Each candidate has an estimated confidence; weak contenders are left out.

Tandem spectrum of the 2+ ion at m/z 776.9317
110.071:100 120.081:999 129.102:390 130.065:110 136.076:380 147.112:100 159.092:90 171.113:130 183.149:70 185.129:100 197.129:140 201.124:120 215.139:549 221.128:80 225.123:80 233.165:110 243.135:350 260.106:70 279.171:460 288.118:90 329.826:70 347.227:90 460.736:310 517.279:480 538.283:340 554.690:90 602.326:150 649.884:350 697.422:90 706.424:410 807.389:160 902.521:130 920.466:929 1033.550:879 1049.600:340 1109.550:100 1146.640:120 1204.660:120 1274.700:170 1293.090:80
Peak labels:
110.071 → immonium H
120.081 → immonium F
171.113 → int(VA)
185.129 → int(AL)
279.171 → y2
460.736 → b9^2
517.279 → b10^2
538.283 → b5
602.326 → b12^2
807.389 → b8
920.466 → b9
1033.550 → b10
1146.640 → b11
1274.700 → b13
Proposed sequence: VVAHMPGDIIIGALF
Match confidence: 99%
Other possibilities: none
Mods: none; Calculated mass: 1551.8483 Da; Error: +0.3 ppm; Explained intensity: 54%; Bond coverage: 7 of 14; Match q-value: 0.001; Protein match: Metabotropic glutamate receptor 5 (Grm5, Q3UVX5); Residues: 27-41

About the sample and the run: The specimen is from Mus musculus. Conditions of this sample: material: brain. The digestion used trypsin. Data were collected on Q Exactive.